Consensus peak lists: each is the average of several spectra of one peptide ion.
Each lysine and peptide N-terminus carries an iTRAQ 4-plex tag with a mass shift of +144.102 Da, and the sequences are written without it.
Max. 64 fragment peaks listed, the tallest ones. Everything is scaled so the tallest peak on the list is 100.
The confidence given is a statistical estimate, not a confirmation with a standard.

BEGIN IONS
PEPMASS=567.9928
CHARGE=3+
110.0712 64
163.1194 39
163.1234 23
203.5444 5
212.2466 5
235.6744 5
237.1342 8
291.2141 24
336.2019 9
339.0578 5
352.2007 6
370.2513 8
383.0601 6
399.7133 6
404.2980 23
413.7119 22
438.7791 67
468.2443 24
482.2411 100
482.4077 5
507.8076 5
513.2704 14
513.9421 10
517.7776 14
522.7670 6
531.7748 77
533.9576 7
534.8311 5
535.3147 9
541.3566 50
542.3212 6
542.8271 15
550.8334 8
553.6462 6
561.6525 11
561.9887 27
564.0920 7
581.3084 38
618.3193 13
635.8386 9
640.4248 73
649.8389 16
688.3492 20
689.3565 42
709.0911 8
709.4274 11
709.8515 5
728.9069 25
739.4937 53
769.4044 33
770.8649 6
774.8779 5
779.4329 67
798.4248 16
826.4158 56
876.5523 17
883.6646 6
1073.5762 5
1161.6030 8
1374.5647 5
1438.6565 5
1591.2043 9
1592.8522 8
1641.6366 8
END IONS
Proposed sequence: TGSVEAHHVVHIK
How sure: very strong
Backbone bonds with an ion: 9 of 12 | Residues whose order the peaks leave open: G2-E5
Annotation: 110.0712 (H immonium), 237.1342 (int. HV), 291.2141 (y1), 336.2019 (int. HVV), 370.2513 (y5^2+), 404.2980 (y2), 413.7119 (b7^2+), 438.7791 (y6^2+), 482.2411 (b8^2+), 522.7670 (b9-H2O^2+), 531.7748 (b9^2+), 541.3566 (y3), 542.8271 (y8^2+), 561.9887 (prec-H2O^3+), 581.3084 (b10^2+), 618.3193 (b5), 640.4248 (y4), 649.8389 (b11^2+), 689.3565 (b6), 728.9069 (y12^2+), 739.4937 (y5), 798.4248 (a7), 826.4158 (b7), 876.5523 (y6), 1161.6030 (b10)

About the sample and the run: The sample material stems from Plasmodium falciparum. Fragmentation: HCD.